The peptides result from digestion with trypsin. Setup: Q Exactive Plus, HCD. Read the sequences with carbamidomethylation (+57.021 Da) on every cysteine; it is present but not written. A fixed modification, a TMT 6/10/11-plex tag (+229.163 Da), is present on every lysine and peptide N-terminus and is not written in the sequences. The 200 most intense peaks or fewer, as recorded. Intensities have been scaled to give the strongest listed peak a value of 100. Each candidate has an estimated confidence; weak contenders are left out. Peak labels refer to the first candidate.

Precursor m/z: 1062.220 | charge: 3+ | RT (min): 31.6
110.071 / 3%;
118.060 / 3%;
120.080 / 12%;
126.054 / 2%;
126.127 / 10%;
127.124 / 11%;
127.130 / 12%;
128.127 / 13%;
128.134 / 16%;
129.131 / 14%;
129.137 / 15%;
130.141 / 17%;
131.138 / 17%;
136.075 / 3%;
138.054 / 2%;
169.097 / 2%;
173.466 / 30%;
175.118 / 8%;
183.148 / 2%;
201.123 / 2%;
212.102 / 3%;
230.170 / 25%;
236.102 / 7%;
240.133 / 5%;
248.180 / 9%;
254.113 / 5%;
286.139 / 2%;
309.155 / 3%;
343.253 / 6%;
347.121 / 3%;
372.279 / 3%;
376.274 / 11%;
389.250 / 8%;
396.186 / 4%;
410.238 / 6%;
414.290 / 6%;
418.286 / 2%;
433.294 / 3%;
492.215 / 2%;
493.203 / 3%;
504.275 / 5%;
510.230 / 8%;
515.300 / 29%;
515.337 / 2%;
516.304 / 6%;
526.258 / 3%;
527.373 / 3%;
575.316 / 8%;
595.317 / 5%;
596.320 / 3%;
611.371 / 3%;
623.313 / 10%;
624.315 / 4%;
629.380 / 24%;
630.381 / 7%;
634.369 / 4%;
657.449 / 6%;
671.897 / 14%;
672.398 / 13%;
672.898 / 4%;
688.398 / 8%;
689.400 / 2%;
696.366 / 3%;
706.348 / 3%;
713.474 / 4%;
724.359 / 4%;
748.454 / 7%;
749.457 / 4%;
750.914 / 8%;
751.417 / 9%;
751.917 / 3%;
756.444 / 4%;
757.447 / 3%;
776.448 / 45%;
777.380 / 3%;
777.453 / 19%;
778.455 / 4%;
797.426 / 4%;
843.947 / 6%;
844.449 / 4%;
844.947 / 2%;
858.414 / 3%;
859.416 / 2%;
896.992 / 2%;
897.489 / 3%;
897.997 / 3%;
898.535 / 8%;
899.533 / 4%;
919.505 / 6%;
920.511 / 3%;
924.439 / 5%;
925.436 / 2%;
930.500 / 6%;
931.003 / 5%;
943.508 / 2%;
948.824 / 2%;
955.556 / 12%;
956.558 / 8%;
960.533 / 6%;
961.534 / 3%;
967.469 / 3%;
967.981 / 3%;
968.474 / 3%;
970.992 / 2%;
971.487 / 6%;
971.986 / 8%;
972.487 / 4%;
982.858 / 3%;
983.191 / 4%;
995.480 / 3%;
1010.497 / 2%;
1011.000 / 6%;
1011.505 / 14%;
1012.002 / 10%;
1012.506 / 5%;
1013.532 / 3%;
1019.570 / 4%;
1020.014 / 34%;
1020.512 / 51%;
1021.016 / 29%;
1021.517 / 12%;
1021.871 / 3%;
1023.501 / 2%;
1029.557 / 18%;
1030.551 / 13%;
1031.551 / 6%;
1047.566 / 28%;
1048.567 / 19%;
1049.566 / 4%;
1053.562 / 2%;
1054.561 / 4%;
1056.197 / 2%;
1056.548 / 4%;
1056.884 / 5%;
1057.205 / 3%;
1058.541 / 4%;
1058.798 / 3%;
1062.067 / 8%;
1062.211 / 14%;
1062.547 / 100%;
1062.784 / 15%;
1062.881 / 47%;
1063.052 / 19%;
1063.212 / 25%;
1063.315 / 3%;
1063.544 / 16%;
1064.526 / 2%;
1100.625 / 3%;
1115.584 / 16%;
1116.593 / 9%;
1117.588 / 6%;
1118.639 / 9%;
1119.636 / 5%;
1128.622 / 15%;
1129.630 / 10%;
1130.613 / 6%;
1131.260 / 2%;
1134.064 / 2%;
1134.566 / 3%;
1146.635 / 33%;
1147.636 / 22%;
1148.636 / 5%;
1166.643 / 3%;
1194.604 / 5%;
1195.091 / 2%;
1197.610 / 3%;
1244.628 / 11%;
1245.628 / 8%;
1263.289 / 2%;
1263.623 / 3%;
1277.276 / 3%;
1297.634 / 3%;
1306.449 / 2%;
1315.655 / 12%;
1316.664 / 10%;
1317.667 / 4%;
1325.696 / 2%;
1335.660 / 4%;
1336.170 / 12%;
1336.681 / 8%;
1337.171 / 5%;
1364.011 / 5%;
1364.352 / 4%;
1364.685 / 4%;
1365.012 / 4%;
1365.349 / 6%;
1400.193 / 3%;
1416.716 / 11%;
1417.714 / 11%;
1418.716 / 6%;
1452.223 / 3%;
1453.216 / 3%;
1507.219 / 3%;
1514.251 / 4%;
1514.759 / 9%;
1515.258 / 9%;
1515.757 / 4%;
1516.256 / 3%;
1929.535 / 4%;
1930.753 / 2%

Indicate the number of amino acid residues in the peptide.
The peptide has 28 residues.

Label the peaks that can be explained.
175.118: y1, 389.250: y3, 504.275: y4, 575.316: y5, 688.398: y6, 898.535: y8, 955.556: y9, 1115.584: y10, 1244.628: y11, 1315.655: y12, 1416.716: y13, 971.487: y18(2+), 1020.014: y19(2+), 1335.660: y25(2+), 343.253: b1, 414.290: b2, 515.337: b3, 629.380: b4, 776.448: b5, 960.533: b7, 1047.566: b8, 1146.635: b9, 1011.000: y19-18(2+), 1011.505: y19-17(2+), 611.371: b4-18, 943.508: b7-17, 1029.557: b8-18, 1128.622: b9-18, 748.454: a5, 1019.570: a8, 1118.639: a9, 1056.548: precursor-17(3+), 212.102: int PN, 309.155: int PPN, 396.186: int PPNS, 510.230: int PPNSN, 526.258: int PNSNL, 623.313: int PPNSNL, 120.080: F immonium, 230.170: intact tag, 126.127: reporter ion, 127.124: reporter ion, 127.130: reporter ion, 128.127: reporter ion, 128.134: reporter ion, 129.131: reporter ion, 129.137: reporter ion, 130.141: reporter ion, 131.138: reporter ion, 624.315: int PPNSNL isotope, 630.381: b4 isotope, 689.400: y6 isotope, 749.457: a5 isotope, 777.453: b5 isotope, 778.455: b5 2nd isotope, 899.533: y8 isotope, 956.558: y9 isotope, 961.534: b7 isotope, 971.986: y18(2+) isotope, 972.487: y18(2+) 2nd isotope, 1012.002: y19-17(2+) isotope, 1012.506: y19-17(2+) 2nd isotope, 1020.512: y19(2+) isotope, 1021.016: y19(2+) 2nd isotope, 1021.517: y19(2+) 3rd isotope, 1048.567: b8 isotope, 1049.566: b8 2nd isotope, 1056.884: precursor-17(3+) isotope, 1116.593: y10 isotope, 1117.588: y10 2nd isotope, 1119.636: a9 isotope, 1129.630: b9-18 isotope, 1147.636: b9 isotope, 1148.636: b9 2nd isotope, 1245.628: y11 isotope, 1316.664: y12 isotope, 1317.667: y12 2nd isotope, 1336.170: y25(2+) isotope, 1336.681: y25(2+) 2nd isotope, 1417.714: y13 isotope, 1418.716: y13 2nd isotope

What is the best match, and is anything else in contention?
IATNFPSSVPPNSNLTAECGPILADITR (secure)

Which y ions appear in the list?
y1, y3, y4, y5, y6, y8, y9, y10, y11, y12, y13, y18, y19 and y25.

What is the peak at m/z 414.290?
It is b2 at m/z 414.290: the first 2 residues (IA), charge 1+.